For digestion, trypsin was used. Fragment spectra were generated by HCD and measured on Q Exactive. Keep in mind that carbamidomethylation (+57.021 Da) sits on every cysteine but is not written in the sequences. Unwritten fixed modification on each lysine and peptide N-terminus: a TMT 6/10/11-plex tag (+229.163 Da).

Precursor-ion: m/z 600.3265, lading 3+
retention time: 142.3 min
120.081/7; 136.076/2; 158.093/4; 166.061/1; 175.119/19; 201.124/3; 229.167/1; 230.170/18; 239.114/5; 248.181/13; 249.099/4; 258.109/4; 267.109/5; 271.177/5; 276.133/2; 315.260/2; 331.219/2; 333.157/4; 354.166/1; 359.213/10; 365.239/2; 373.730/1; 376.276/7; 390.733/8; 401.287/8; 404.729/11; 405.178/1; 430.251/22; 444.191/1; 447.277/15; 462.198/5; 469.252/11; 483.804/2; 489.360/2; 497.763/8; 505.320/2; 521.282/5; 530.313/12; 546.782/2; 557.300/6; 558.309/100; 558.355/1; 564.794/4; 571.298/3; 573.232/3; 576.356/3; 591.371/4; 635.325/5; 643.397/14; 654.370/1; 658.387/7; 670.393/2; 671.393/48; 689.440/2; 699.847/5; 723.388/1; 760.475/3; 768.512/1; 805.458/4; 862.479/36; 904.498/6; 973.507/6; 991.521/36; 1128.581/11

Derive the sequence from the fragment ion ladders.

The precursor ion at m/z 600.3265 carries charge 3+, so its neutral mass is 1797.958 Da.

y series, read from the C-terminus, beginning at water plus a proton (19.018):
y1 175.119: +156.101 = R
y3 401.287: +226.168 = a gap consistent with L/I + L/I
y5 658.387: +257.100 = a gap (could be A + W, or C(+57.02) + P, or E + Q, in either order)
y6 805.458: +147.071 = F
y7 862.479: +57.021 = G
y8 991.521: +129.042 = E
y9 1128.581: +137.060 = H
Beyond the last y ion, up to the whole peptide (MH+): 670.38 = residues not identified by this step

Starting from a proton (1.007), the b series reads from the N-terminus:
b1 359.213: +358.206 = E with the terminal +229.16
b2 430.251: +71.038 = A
b3 558.309: +128.058 = Q
b4 671.393: +113.084 = L/I

From these steps alone: EAQLHEGF[257.100 Da][226.168 Da]R. L is written for L/I.

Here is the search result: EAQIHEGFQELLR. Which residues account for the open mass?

- QE: calculated 257.101, observed 257.100
- LL: calculated 226.168, observed 226.168
The peptide's calculated mass is 1797.958 Da.

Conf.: 99%
Ion assignments: 120.081 = imm(F); 158.093 = y1-NH3; 175.119 = y1; 230.170 = cleaved tag; 239.114 = internal HE-CO; 249.099 = internal HE-H2O; 258.109 = internal QE; 267.109 = internal HE; 271.177 = y2-NH3; 276.133 = internal FQ; 331.219 = a1; 333.157 = internal GFQ; 359.213 = b1; 401.287 = y3; 404.729 = b5^2; 405.178 = internal FQE; 430.251 = b2; 462.198 = internal EGFQ; 469.252 = b6^2; 497.763 = b7^2; 530.313 = a3; 558.309 = b3; 564.794 = y9^2; 571.298 = b8^2; 635.325 = b9^2; 643.397 = a4; 654.370 = b4-NH3; 658.387 = y5; 671.393 = b4; 699.847 = b10^2; 805.458 = y6; 862.479 = y7; 973.507 = y8-H2O; 991.521 = y8; 1128.581 = y9